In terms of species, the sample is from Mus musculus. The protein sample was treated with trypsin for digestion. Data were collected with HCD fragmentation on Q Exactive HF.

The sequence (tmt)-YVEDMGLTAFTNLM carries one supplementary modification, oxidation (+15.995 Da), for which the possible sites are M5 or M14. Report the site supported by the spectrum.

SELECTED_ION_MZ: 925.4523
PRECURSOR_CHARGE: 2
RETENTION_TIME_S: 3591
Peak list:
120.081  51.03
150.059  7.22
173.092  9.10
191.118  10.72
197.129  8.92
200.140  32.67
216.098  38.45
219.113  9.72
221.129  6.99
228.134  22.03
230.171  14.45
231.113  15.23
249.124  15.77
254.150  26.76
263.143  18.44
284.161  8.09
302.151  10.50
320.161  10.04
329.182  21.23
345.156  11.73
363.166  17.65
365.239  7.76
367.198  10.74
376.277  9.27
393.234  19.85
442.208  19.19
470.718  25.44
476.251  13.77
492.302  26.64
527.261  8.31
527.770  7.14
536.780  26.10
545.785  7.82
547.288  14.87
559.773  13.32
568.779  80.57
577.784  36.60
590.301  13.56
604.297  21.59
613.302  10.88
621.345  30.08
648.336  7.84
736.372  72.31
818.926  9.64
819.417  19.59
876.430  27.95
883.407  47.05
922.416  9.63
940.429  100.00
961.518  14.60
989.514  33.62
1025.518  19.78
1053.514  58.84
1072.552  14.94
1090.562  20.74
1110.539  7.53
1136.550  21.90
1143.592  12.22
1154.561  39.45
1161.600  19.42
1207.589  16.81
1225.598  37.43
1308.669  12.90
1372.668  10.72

Judged by b5 at 883.407, b6 at 940.429 and b7 at 1053.514, the fit is to M5 and not to M14. Site assignment: M5 ((tmt)-YVEDM(ox)GLTAFTNLM).

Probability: 99%
What each peak is: 120.081 (F immonium), 150.059 (y1), 173.092 (int. TA), 191.118 (int. AF-CO), 200.140 (int. NL-CO), 216.098 (int. TN), 219.113 (int. AF), 221.129 (int. FT-CO), 228.134 (int. NL), 230.171 (whole tag), 231.113 (int. FT-H2O), 249.124 (int. FT), 263.143 (y2), 302.151 (int. TAF-H2O), 320.161 (int. TAF), 329.182 (int. TNL), 345.156 (int. FTN-H2O), 363.166 (int. FTN), 365.239 (a1), 393.234 (b1), 476.251 (int. FTNL), 492.302 (b2), 621.345 (b3), 736.372 (b4), 876.430 (b6-CH4SO), 883.407 (b5), 922.416 (b6-H2O), 940.429 (b6), 989.514 (b7-CH4SO), 1025.518 (a7), 1053.514 (b7), 1090.562 (b8-CH4SO), 1136.550 (b8-H2O), 1154.561 (b8), 1161.600 (b9-CH4SO), 1207.589 (b9-H2O), 1225.598 (b9), 1308.669 (b10-CH4SO), 1372.668 (b10)